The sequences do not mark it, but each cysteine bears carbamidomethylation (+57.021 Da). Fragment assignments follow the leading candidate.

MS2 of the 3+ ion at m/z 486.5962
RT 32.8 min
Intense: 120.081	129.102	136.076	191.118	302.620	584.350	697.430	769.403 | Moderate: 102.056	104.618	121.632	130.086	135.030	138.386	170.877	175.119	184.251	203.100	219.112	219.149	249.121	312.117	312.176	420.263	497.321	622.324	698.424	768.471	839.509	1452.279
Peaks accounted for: 175.12: y1, 497.32: y4, 584.35: y5, 697.43: y6, 768.47: y7, 839.51: y8, 420.26: y8^2, 219.11: b2, 191.12: a2, 102.06: imm(E), 120.08: imm(F)
Putative peptide: AFEEAAAAISPKPR - very strong
Modified residues: none | Monoisotopic mass: 1456.7674 Da | Error: -0.5 ppm | Share of listed intensity explained: 53% | From protein: Pentafunctional AROM polypeptide (ASPBRDRAFT_506980, A0A1L9UP61) | Location: 59-72 | Protein's organism: Aspergillus brasiliensis | Neutral mass: 1456.767 Da | Residues the ladder does not order: A1-F2, E3-A6, P11-P13

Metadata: The specimen is from Aspergillus brasiliensis CBS 101740. The sample: strain: CBS 101740; material: conidia; treatment: pulsed light; dose: 1.24 J/cm2. The proteins underwent trypsin digestion. Instrument used: Q Exactive HF.